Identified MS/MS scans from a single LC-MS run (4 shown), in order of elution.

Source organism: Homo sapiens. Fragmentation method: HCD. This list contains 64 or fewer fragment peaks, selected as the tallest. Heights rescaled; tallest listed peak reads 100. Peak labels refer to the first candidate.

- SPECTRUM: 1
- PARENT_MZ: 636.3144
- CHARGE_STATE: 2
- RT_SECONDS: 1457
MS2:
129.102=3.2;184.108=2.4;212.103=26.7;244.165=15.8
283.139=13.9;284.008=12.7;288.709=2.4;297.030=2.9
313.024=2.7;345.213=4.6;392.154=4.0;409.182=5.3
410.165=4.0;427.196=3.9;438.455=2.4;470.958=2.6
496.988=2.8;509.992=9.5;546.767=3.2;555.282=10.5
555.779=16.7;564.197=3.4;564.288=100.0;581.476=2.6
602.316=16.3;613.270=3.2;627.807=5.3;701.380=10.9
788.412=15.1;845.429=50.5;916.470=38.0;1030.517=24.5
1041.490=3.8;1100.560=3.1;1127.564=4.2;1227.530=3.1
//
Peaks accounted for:
ion	m/z
y1-H2O	129.102
PN-CO internal	184.108
PN internal	212.103
y2	244.165
PNA internal	283.139
y3	345.213
b5-H2O	409.182
b5-NH3	410.165
b5	427.196
y11-H2O++	555.282
y11-NH3++	555.779
y11++	564.288
y5	602.316
prec-NH3++	627.807
y6	701.380
y7	788.412
y8	845.429
y9	916.470
y10	1030.517
y11	1127.564
Match: GSPNAGSVEQTPK - 0.99

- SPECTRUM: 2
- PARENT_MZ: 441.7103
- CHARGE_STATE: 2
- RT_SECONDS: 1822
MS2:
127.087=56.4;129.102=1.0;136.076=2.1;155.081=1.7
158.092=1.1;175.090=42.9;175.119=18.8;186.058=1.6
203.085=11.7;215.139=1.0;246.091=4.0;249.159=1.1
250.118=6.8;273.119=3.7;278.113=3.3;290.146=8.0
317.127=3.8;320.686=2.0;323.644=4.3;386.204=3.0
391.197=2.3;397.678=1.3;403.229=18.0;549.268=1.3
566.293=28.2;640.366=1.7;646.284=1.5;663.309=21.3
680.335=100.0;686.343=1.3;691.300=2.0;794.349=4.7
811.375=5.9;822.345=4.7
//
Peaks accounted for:
ion	m/z
immonium Y	136.076
y1-NH3	158.092
a2	175.090
y1	175.119
b2	203.085
MN internal	246.091
NY-CO internal	250.118
y2-NH3	273.119
NY internal	278.113
y2	290.146
b3	317.127
y3-NH3	386.204
NYL internal	391.197
y6-NH3++	397.678
y3	403.229
y4-NH3	549.268
y4	566.293
y5-NH3	663.309
y5	680.335
y6-NH3	794.349
y6	811.375
Match: AMNYLDR - 0.99

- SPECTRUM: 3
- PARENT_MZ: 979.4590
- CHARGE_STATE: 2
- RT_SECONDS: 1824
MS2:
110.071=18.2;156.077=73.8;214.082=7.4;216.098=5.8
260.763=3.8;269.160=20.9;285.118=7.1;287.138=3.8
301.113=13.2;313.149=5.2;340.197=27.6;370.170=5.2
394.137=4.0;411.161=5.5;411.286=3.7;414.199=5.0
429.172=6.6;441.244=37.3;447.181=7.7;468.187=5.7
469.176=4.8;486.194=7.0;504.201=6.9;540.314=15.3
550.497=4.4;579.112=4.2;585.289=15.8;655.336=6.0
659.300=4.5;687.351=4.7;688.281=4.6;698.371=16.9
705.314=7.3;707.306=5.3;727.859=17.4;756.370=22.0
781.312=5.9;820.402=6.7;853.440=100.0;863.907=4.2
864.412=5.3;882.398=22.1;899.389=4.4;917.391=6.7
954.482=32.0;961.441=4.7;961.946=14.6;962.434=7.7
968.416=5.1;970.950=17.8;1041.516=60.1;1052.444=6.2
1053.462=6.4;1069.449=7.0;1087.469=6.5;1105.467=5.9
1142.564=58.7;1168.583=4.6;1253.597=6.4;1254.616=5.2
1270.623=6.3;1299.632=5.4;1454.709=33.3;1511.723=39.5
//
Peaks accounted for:
ion	m/z
immonium H	110.071
y1	156.077
b3-H2O	214.082
SQ internal	216.098
y2	269.160
b4-H2O	301.113
PSQ internal	313.149
y3	340.197
SQGP internal	370.170
PSQT internal	414.199
b5-H2O	429.172
y4	441.244
b5	447.181
b6-H2O	486.194
b6	504.201
y5	540.314
PTDVTA internal	585.289
y6	655.336
b8	688.281
y14++	727.859
y15++	756.370
y16++	820.402
y8	853.440
y17++	863.907
y17++ isotope	864.412
b10-H2O	899.389
b10	917.391
y9	954.482
prec-NH3++	970.950
y10	1041.516
b12-H2O	1087.469
b12	1105.467
y11	1142.564
y12-NH3	1253.597
y12	1270.623
y14	1454.709
y15	1511.723
Match: GSSSQGPSQTSTPTDVTAIH - 0.99

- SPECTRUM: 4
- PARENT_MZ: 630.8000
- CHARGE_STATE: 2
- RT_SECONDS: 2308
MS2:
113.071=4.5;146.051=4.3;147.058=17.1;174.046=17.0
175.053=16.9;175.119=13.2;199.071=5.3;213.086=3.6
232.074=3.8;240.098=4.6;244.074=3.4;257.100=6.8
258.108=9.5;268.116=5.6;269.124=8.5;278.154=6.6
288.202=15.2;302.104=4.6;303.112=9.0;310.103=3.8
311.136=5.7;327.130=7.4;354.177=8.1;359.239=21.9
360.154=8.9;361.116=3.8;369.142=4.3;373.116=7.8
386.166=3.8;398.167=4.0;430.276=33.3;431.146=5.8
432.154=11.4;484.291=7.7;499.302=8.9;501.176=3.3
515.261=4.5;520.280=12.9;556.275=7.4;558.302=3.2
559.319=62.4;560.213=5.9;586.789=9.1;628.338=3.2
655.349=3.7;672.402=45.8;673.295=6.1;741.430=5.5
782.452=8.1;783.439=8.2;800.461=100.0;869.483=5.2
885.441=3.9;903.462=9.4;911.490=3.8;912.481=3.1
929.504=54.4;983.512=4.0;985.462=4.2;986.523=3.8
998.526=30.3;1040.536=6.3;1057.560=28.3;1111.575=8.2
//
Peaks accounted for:
ion	m/z
y1	175.119
QE-H2O internal	240.098
QE internal	258.108
y2	288.202
y3	359.239
QEQ internal	386.166
y4	430.276
y9-H2O++	520.280
y5	559.319
y6	672.402
y7-H2O	782.452
y7-NH3	783.439
y7	800.461
y8-H2O	911.490
y8-NH3	912.481
y8	929.504
y9-NH3	1040.536
y9	1057.560
Match: [+43.0058]-C[+57.0215]QEQIEAALR - 0.90